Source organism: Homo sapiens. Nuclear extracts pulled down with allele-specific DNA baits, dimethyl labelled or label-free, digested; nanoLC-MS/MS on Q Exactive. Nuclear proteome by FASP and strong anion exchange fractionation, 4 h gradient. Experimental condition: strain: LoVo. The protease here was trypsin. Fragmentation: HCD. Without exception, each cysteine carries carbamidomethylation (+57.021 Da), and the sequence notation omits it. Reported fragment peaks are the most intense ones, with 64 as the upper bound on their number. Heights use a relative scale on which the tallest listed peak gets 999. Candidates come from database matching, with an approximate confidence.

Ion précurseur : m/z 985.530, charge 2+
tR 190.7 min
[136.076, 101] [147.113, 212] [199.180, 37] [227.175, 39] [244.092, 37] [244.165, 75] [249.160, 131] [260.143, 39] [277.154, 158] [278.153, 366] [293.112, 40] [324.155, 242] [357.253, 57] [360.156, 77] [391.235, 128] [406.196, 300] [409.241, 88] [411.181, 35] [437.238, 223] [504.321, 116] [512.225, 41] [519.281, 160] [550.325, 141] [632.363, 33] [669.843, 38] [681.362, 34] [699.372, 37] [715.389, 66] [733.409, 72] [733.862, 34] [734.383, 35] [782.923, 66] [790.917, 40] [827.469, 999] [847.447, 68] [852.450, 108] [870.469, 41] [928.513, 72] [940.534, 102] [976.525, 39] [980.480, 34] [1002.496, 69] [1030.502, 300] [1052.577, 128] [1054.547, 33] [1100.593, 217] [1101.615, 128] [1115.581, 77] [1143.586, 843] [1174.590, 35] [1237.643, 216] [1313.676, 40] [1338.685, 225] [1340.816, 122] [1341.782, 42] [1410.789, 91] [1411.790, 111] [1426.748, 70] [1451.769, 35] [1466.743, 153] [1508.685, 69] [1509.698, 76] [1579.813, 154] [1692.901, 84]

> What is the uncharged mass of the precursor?
Evaluating 2 × (m/z − 1.00728) gives 1969.045 Da.

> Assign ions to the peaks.
  147.113 y1 +K
  278.153 y2 +M
  391.235 y3 +I
  504.321 y4 +I
  827.469 y7 +PPE
  1100.593 y9 +CI
  1237.643 y10 +H
  1338.685 y11 +T
  669.843 y11 2+
  1451.769 y12 +L
  782.923 y13 2+ +L
  847.447 y14 2+ +E
  277.154 b2 +LY
  406.196 b3 +E
  519.281 b4 +L
  632.363 b5 +L
  733.409 b6 +T
  870.469 b7 +H
  1030.502 b8 +C
  1143.586 b9 +I
  1466.743 b12 +PPE
  733.862 b12 2+
  1579.813 b13 +I
  1692.901 b14 +I
  260.143 y2-H2O
  852.450 b7-H2O
  249.160 a2
  976.525 precursor-H2O 2+
  199.180 int(LL-CO)
  227.175 int(LL)
  293.112 int(YE)
  324.155 int(PPE)
  411.181 int(HCI)
  437.238 int(IPPE)
  512.225 int(LTHC)
  550.325 int(PPEII)
  681.362 int(PPEIIM)
  136.076 imm. Y

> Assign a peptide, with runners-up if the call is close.
LYELLTHCIPPEIIMK (secure)

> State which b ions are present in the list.
b2, b3, b4, b5, b6, b7, b8, b9, b12, b13 and b14.

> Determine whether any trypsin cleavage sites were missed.
Missed sites: 0.